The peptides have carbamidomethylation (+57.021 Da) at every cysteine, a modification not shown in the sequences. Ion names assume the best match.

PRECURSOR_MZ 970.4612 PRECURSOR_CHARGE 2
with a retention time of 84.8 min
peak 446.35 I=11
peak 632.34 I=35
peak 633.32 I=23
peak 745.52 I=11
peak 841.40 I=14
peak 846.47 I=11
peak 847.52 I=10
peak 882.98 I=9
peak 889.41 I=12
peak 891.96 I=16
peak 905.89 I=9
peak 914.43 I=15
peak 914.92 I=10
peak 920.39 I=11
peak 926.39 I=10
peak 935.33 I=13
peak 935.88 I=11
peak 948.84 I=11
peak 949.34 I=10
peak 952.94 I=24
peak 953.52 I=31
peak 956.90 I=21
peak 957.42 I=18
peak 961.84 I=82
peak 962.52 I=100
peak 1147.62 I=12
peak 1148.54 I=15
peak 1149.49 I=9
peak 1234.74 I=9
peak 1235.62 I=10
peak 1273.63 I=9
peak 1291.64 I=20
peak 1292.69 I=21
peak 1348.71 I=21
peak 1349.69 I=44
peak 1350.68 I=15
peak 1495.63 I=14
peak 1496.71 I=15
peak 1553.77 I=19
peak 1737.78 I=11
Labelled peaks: y4 (446.35), y6 +GE (632.34), y7 +I (745.52), y8 +T (846.47), y11 +SVD (1147.62), y12 +S (1234.74), y13 +G (1291.64), y14 +G (1348.71), y15 +F (1495.63), y17++ +QG (841.40), y19++ +ST (935.33), y13-H2O (1273.63), parent-H2O++ (961.84), y15 13C (1496.71)
Proposed peptide: ASTQGFGGSSVDTIGELEGK
ID confidence: confident
Competing matches: none close
Mass error: -4.7 ppm | Intensity explained: 36% | Bond coverage: 11 of 19

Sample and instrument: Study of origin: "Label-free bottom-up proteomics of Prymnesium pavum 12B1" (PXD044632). Sample species: Prymnesium parvum. The sample: strain: 12B1; material: lyophilized cell pellet; extract: tryptic peptides (urea/SDS lysate). The peptides come from proteins digested with trypsin. The spectra come from Orbitrap Fusion, and fragmentation was by CID. Fragment m/z values are accurate only to about 0.5.